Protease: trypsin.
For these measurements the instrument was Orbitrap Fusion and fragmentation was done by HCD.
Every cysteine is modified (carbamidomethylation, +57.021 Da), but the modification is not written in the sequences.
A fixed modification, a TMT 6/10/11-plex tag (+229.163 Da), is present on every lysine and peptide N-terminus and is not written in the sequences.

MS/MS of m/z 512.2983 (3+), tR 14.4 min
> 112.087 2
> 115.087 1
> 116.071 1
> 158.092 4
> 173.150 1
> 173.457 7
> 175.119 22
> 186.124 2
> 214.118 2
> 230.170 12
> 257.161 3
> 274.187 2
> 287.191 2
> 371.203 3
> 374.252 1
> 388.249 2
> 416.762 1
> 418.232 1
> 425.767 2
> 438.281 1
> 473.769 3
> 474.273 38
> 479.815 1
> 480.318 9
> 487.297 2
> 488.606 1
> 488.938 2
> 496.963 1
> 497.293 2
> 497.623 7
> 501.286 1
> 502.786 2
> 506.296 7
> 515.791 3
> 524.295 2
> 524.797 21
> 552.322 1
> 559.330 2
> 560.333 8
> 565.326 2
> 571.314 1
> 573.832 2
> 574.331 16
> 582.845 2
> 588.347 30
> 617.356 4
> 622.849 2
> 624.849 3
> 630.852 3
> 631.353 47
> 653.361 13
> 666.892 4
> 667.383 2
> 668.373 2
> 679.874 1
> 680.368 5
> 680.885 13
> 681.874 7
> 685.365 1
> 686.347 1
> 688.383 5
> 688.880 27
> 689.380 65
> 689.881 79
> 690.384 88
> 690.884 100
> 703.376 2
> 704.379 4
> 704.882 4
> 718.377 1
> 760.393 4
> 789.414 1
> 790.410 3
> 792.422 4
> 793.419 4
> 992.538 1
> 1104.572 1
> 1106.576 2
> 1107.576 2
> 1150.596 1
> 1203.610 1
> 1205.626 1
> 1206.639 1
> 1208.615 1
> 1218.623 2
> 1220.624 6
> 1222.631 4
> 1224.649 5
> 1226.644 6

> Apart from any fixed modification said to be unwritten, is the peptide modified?
No, none.

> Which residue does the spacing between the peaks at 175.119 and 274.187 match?
The spacing comes out at 99.068. That corresponds to valine (V), residue mass 99.068.

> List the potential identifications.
{"GMKGDTVNVR": "99%"}

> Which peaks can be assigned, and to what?
175.119 y(1)
274.187 y(2)
487.297 y(4)
588.347 y(5)
703.376 y(6)
760.393 y(7)
559.330 y(8)++
624.849 y(9)++
287.191 b(1)
418.232 b(2)
388.249 b(3)++
416.762 b(4)++
474.273 b(5)++
524.797 b(6)++
574.331 b(7)++
631.353 b(8)++
680.885 b(9)++
158.092 y(1)-NH3
257.161 y(2)-NH3
371.203 y(3)-NH3
571.314 y(5)-NH3
685.365 y(6)-H2O
686.347 y(6)-NH3
515.791 b(6)-H2O++
565.326 b(7)-H2O++
506.296 p-H2O+++
112.087 imm(R-NH3)
230.170 tag ion

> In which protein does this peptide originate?
Outer dense fiber protein 2 (ODF2, Q5BJF6), residues 47 to 56.

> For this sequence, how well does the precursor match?
Calculation gives m/z 512.2974, hence an error of +1.8 ppm.

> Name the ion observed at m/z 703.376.
The identity of the m/z 703.376 peak is y(6): the last 6 residues (DTVNVR), charge 1+.

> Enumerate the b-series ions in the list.
b1, b2, b3, b4, b5, b6, b7, b8 and b9.